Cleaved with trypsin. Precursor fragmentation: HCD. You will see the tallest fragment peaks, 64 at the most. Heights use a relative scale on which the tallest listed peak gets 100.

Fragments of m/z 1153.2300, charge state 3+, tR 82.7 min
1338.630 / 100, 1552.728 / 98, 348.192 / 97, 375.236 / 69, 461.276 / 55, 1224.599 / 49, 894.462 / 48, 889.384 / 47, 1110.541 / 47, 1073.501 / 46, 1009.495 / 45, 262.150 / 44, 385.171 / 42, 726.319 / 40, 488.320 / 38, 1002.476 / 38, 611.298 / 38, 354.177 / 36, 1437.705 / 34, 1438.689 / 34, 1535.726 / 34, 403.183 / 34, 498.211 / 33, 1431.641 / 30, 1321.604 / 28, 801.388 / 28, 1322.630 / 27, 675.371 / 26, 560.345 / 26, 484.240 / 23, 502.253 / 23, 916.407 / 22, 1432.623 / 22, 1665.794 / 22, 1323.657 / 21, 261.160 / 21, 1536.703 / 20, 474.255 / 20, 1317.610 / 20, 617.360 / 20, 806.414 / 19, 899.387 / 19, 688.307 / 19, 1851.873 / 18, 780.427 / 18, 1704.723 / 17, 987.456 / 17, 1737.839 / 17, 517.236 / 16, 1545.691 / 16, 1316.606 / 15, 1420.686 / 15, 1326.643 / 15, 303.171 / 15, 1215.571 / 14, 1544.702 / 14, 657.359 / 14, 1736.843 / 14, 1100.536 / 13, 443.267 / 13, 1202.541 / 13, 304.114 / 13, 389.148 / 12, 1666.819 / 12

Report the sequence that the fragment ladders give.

The precursor at m/z 1153.2300 with charge 3+ has a neutral mass of 3456.668 Da.

We read the y series from the C-terminus, starting from water plus a proton (19.018):
y2 262.150: +243.132 = a mass that would fit D + K, or R + S
y3 375.236: +113.086 = L/I
y4 488.320: +113.084 = L/I
y5 617.360: +129.040 = E
y6 780.427: +163.067 = Y
y7 894.462: +114.035 = N
y8 1009.495: +115.033 = D
y9 1110.541: +101.046 = T
y10 1224.599: +114.058 = N
y11 1338.630: +114.031 = N
y12 1437.705: +99.075 = V
y13 1552.728: +115.023 = D
y14 1665.794: +113.066 = L/I
y15 1736.843: +71.049 = A
y16 1851.873: +115.030 = D
From the final y ion to the whole peptide (MH+): 1605.80 = a gap of unknown composition

Here is the b series, read from the N-terminus and starting from a proton (1.007):
b ion 348.192: +347.185 = a gap of unknown composition
b ion 461.276: +113.084 = L/I
b ion 560.345: +99.069 = V
b ion 675.371: +115.026 = D
b ion 806.414: +131.043 = M
b ion 1322.630: +516.216 = a gap of unknown composition

Across the two ladders, b 1322.630 to the complement of y 1851.873: 284.18 = a mass that would fit K + R

These steps get as far as <347.185>LVDM<516.216><284.18>DALDVNNTDNYELL<243.132>, leaving the gaps open. Each L may be isoleucine.

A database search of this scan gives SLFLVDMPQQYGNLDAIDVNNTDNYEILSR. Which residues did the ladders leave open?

The gap of 347.185 is SLF, calculated 347.185.
The gap of 516.216 is PQQY, calculated 516.233.
The gap of 284.18 is GNL, calculated 284.148.
The gap of 243.132 is SR, calculated 243.133.
The whole peptide comes to 3456.651 Da, against 3456.668 measured.

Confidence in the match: secure, 99%
Peak labels: 262.150: y2, 375.236: y3, 488.320: y4, 617.360: y5, 780.427: y6, 894.462: y7, 1009.495: y8, 1110.541: y9, 1224.599: y10, 1338.630: y11, 1437.705: y12, 1552.728: y13, 1665.794: y14, 1736.843: y15, 1851.873: y16, 1326.643: y23(2+), 348.192: b3, 461.276: b4, 560.345: b5, 675.371: b6, 806.414: b7, 1322.630: b11, 1321.604: y11-NH3, 1420.686: y12-NH3, 1317.610: y23-H2O(2+), 443.267: b4-H2O, 657.359: b6-H2O, 261.160: internal-LF, 354.177: internal-PQQ, 688.307: internal-PQQYGN, 1737.839: y15 13C
Likely also present: VSDTVVEPYNATLSVHQLVENTDETYC(+57.02)IDNEALYDIC(+57.02)YR [z=4] - 403.183: b4, 498.211: y3, 502.253: b5, 611.298: y4, 889.384: y6, 1002.476: y7, 1544.702: y12